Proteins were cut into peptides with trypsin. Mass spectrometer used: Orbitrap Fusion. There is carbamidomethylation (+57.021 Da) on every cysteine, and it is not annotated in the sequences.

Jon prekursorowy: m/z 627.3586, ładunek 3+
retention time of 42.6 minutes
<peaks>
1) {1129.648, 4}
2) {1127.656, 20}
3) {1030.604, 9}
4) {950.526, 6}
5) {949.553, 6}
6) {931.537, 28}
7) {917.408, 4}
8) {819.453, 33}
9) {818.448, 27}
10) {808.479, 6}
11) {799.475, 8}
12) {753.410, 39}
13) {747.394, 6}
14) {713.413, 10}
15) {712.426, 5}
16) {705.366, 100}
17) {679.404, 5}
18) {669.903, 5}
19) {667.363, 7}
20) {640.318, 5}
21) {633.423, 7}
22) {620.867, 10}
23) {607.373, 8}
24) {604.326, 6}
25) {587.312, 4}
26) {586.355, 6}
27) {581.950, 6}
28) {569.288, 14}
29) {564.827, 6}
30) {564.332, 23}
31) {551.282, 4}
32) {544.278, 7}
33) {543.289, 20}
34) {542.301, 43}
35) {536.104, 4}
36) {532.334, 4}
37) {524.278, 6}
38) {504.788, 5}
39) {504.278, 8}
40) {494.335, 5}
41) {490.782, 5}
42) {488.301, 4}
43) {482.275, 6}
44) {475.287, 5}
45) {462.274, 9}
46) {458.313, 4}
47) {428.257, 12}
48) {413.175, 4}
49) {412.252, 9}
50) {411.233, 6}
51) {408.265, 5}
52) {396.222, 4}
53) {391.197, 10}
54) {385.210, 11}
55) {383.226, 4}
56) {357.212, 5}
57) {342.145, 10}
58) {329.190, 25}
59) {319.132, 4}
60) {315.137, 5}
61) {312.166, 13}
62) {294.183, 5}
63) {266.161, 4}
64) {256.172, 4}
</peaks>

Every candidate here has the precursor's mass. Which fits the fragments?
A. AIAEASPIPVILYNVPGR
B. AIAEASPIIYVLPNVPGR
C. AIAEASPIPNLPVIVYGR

Answer: A
Matched ions (b and y): 14 for A, 9 for B and 7 for C.

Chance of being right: 0.99
Fragment annotation: y6 705.366; y5 542.301; b8 753.410; y8 931.537; y7 818.448; y3 329.190; y10^2 564.332; y10 1127.656; y3-NH3 312.166; y4 428.257; b4 385.210; internal LYN 391.197; y11^2 620.867; y9 1030.604; internal ILYN 504.278; y4-NH3 411.233; b10 949.553; internal PVILY 586.355; b7 640.318; a4 357.212